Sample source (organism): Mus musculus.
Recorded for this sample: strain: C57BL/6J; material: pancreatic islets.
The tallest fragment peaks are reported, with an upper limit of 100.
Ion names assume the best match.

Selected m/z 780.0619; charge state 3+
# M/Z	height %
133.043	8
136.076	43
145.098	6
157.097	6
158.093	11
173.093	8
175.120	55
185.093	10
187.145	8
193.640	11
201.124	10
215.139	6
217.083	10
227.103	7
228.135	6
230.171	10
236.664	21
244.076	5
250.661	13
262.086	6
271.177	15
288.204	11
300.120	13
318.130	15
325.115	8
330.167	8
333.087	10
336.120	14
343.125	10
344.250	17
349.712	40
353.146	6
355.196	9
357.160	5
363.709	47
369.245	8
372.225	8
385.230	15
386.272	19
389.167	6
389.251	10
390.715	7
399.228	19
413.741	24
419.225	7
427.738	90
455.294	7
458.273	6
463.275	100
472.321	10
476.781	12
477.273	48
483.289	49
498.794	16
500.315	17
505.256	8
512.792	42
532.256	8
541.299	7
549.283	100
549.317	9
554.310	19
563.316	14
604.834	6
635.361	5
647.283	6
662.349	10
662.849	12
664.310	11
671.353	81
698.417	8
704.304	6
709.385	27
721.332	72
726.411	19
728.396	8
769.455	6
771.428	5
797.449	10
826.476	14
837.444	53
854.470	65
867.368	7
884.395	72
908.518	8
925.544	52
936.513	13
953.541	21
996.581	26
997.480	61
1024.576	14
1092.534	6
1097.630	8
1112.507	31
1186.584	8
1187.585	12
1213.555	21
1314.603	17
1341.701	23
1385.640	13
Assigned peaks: 175.12 = y1; 288.20 = y2; 389.25 = y3; 549.28 = y4; 664.31 = y5; 721.33 = y6; 884.40 = y7; 997.48 = y8; 1112.51 = y9; 1213.56 = y10; 1314.60 = y11; 1385.64 = y12; 386.27 = b1; 193.64 = b1++; 500.32 = b2; 250.66 = b2++; 726.41 = b4; 363.71 = b4++; 797.45 = b5; 399.23 = b5++; 854.47 = b6; 427.74 = b6++; 953.54 = b7; 477.27 = b7++; 1024.58 = b8; 512.79 = b8++; 563.32 = b9++; 1341.70 = b11; 671.35 = b11++; 158.09 = y1-NH3; 271.18 = y2-NH3; 372.23 = y3-NH3; 532.26 = y4-NH3; 647.28 = y5-NH3; 704.30 = y6-NH3; 867.37 = y7-NH3; 483.29 = b2-NH3; 709.39 = b4-NH3; 355.20 = b4-NH3++; 390.72 = b5-NH3++; 837.44 = b6-NH3; 419.23 = b6-NH3++; 936.51 = b7-NH3; 554.31 = b9-H2O++; 604.83 = b10-H2O++; 662.35 = b11-H2O++; 472.32 = a2; 698.42 = a4; 769.46 = a5; 826.48 = a6; 925.54 = a7; 996.58 = a8; 145.10 = AT-CO internal; 157.10 = GV internal; 173.09 = AT internal; 187.15 = TL-CO internal; 215.14 = TL internal; 217.08 = TD internal; 227.10 = PE internal; 228.14 = AGV internal; 244.08 = C[+57.0215]T-H2O internal; 262.09 = C[+57.0215]T internal; 300.12 = TTD-H2O internal; 318.13 = TTD internal; 330.17 = TDL internal; 333.09 = GN[+0.9840]C[+57.0215] internal; 336.12 = YGN[+0.9840] internal; 389.17 = ATTD internal; 133.04 = Imm-C(cam); 136.08 = Imm-Y; 230.17 = tag ion; 662.85 = b11-H2O++ M+1
First choice: [+229.1629]-RNPEAGVATTDLYGN[+0.9840]C[+57.0215]TLR [0.99]
PTMs: a TMT 6/10/11-plex tag on the N-terminus, deamidation on N15 and carbamidomethylation on C16 | Molecular formula: C95[13C]4H161N28[15N]O34S | Calculated monoisotopic mass: 2337.1586 Da | Precursor mass error: +2.3 ppm | Matched intensity: 80% | Bond coverage: 17 of 18 | From protein: Neuroendocrine convertase 2 (Pcsk2, P21661) | Residues: 360-378